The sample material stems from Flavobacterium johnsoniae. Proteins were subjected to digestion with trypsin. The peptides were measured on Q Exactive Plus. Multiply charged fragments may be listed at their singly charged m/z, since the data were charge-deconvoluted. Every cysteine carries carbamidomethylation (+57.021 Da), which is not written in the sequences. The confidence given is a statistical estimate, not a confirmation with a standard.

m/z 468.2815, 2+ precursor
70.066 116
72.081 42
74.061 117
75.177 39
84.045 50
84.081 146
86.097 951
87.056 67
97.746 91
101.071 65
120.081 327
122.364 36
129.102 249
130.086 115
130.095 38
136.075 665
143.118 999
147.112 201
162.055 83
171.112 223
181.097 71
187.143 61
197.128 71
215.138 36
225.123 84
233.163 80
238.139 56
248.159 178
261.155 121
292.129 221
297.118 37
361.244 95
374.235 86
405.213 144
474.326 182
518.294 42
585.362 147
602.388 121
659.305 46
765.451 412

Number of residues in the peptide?
Number of residues: 8.

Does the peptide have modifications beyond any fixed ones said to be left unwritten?
The answer is no.

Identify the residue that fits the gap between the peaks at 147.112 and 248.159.
The observed gap, 101.047, agrees with the residue mass of threonine (T), 101.048.

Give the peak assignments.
[(143.118, "a2"), (86.097, "L/I immonium"), (136.075, "Y immonium"), (765.451, "y6"), (129.102, "y1-H2O"), (171.112, "b2"), (292.129, "YQ internal"), (147.112, "y1"), (474.326, "y4"), (248.159, "y2"), (585.362, "y5-NH3"), (84.081, "K-NH3 immonium"), (405.213, "LYQ internal"), (602.388, "y5"), (74.061, "T immonium"), (130.086, "y1-NH3"), (361.244, "y3"), (197.128, "LT-H2O internal"), (101.071, "Q immonium"), (187.143, "LT-CO internal"), (84.045, "Q-NH3 immonium"), (518.294, "LYQI internal"), (215.138, "LT internal")]

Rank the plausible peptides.
GLYQILTK (confident, 99%)

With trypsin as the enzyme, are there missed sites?
Zero missed sites.